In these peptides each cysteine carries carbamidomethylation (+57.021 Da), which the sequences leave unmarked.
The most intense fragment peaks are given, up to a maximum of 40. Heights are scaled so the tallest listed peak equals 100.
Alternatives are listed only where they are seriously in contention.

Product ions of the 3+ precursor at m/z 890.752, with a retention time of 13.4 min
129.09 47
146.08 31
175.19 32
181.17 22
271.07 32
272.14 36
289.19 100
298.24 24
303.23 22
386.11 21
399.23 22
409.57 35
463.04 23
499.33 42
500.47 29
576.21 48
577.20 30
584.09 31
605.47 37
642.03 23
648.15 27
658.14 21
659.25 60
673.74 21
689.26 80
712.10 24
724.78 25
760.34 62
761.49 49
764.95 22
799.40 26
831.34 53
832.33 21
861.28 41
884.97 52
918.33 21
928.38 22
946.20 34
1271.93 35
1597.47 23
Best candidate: QCQEGAYLRNDIFEDAAILCQR - 99%
Modified residues: only the fixed ones; Theoretical neutral mass: 2669.2326 Da; Intensity explained: 43%; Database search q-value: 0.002; Order not shown by the fragments: C2-L8, R9-I12, F13-D15
Labelled peaks: {"y5+": 689.26, "y6+": 760.34, "b11-H2O++ or y11-H2O++": 659.25, "y7+": 831.34, "precursor-H2O+++": 884.97, "y4+": 576.21, "y14++": 861.28, "y21++": 1271.93, "y1+": 175.19, "b2-H2O+": 271.07, "b12++": 724.78, "y3+": 463.04, "y8-H2O+": 928.38, "y2+": 303.23, "y7+ 13C": 832.33}

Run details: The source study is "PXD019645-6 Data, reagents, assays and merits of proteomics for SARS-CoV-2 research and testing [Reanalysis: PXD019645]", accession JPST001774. Proteins were cut into peptides with trypsin. Instrument of acquisition: Orbitrap Fusion Lumos. Fragment m/z values are accurate only to about 0.5.